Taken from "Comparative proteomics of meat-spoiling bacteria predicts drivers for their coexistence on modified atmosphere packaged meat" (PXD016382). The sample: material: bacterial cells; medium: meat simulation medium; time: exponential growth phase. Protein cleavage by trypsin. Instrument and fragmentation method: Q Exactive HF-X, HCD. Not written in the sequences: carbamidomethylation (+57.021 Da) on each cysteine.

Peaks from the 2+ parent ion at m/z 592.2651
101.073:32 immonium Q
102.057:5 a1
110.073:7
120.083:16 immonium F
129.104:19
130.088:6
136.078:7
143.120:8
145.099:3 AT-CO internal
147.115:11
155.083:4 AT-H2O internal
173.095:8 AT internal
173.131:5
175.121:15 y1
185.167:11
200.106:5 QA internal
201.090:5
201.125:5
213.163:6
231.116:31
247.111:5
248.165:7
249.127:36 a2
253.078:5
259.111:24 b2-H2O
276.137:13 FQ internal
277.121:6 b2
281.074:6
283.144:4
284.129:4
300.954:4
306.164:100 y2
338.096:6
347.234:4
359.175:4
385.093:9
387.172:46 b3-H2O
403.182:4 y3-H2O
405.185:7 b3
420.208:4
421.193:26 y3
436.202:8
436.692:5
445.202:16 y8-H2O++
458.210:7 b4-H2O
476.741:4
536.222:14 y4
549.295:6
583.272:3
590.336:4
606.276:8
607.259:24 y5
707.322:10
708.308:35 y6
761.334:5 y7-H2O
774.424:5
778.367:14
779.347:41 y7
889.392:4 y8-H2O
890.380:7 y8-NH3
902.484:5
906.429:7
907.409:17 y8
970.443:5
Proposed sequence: EFQATADN(deam)MR
P(correct): 99%
Not ruled out: nothing close
Chemical formula: C48H74N14O19S; Theoretical neutral mass: 1182.4975 Da; Error: +15.3 ppm; Bond coverage: 8 of 9; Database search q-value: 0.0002; Residues the ladder does not order: E1-F2